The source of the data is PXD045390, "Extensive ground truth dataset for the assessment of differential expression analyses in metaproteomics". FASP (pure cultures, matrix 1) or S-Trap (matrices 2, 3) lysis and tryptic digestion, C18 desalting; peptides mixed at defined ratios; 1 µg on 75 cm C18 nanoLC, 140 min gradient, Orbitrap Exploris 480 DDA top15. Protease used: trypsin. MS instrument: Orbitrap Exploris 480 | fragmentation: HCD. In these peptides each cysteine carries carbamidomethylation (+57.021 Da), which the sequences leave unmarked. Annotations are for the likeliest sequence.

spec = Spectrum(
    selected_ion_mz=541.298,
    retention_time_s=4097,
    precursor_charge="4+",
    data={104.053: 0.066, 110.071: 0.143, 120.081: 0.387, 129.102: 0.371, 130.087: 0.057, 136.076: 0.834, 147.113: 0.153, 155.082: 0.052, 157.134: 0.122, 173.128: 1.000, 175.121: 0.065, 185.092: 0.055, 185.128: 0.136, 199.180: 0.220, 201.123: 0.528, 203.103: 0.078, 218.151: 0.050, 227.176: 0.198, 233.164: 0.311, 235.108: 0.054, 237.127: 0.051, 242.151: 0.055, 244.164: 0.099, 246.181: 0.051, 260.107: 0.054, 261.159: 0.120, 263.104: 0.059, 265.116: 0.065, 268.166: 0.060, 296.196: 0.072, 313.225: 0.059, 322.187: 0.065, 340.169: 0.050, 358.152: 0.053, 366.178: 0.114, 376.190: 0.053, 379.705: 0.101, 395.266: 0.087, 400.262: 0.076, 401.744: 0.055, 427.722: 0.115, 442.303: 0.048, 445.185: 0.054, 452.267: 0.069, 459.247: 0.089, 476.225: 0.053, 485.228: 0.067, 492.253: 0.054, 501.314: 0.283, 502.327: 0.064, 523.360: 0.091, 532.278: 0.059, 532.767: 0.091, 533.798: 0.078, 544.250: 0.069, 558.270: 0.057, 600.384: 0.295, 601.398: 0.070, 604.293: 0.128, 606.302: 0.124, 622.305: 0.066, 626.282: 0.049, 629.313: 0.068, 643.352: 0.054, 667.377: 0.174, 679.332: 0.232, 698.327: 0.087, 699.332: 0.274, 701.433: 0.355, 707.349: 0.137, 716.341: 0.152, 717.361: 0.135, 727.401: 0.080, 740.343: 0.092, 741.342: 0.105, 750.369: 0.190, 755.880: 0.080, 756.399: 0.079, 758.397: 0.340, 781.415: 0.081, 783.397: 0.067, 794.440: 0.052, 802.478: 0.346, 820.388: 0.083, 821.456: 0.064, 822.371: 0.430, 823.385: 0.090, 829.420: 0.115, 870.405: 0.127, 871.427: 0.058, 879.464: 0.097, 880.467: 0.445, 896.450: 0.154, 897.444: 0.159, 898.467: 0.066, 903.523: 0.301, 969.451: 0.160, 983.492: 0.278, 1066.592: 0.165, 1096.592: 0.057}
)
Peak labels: imm H at 110.071; y1-H2O at 129.102; y1-NH3 at 130.087; imm Y at 136.076; y1 at 147.113; internal PG at 155.082; a2 at 173.128; internal TT-H2O at 185.092; b2 at 201.123; internal TT at 203.103; y2 at 244.164; internal YT at 265.116; y7 3+ at 268.166; internal YGH at 358.152; y3 at 400.262; y7 2+ at 401.744; internal SYGH at 445.185; y8 2+ at 452.267; b10 2+ at 492.253; y4 at 501.314; internal PGIYT at 532.278; y9 2+ at 533.798; b5 at 558.270; y5 at 600.384; y12 2+ at 667.377; y6 at 701.433; y15-NH3 2+ at 794.440; y7 at 802.478; b8 at 829.420; y8 at 903.523; b10 at 983.492; y9 at 1066.592; b11 at 1096.592
Call: LSYGHVTAPGIYTTTVTRPK
Assignment confidence: 99%
Modifications: none
Calculated mass: 2161.1532 Da
Matched intensity: 45%
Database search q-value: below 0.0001
Neutral mass: 2161.163 Da
Order not shown by the fragments: L1-S2, Y3-H5, V6-A8, P9-G10
Likely co-fragmented peptide: LLKEQDFAGYHFR (3+), giving y1 at 175.121; b2 at 227.176; y2 at 322.187; y3 at 459.247; y5 at 679.332; b6 at 727.401; y6 at 750.369; y7 at 897.444